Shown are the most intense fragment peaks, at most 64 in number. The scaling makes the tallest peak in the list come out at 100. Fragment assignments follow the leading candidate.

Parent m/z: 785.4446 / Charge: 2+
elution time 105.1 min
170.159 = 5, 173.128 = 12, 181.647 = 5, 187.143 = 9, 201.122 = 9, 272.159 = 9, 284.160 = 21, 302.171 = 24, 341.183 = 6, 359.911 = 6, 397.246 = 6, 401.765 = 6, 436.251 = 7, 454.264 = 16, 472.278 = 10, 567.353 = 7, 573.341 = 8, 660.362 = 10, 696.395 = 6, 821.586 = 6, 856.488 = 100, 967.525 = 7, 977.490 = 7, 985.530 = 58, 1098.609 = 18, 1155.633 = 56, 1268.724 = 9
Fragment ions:
- y5, 573.34
- y6, 660.36
- y8, 856.49
- y9, 985.53
- y10, 1098.61
- y11, 1155.63
- y12, 1268.72
- b2, 201.12
- b3, 302.17
- b5, 472.28
- y9-H2O, 967.53
- b3-H2O, 284.16
- b4-H2O, 397.25
- b5-H2O, 454.26
- b6-H2O, 567.35
- b7-H2O, 696.40
- a2, 173.13
- TLG internal, 272.16
ID: SLTLGIEPVSPTSLR, 0.99
PTMs: none
Elemental formula: C69H120N18O23
Precursor error: -1.7 ppm
Share of listed intensity explained: 87%
Bonds covered: 8 of 14
Protein match: Vasorin (VASN, Q6EMK4)
Residues: 463-477
Order taken from the database: S1-L2, P8-V9, P11-R15

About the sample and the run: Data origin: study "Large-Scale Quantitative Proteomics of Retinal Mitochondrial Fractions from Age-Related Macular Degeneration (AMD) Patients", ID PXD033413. The sample originates from Homo sapiens. Protease for the digest: trypsin. Acquisition instrument: Orbitrap Fusion Lumos.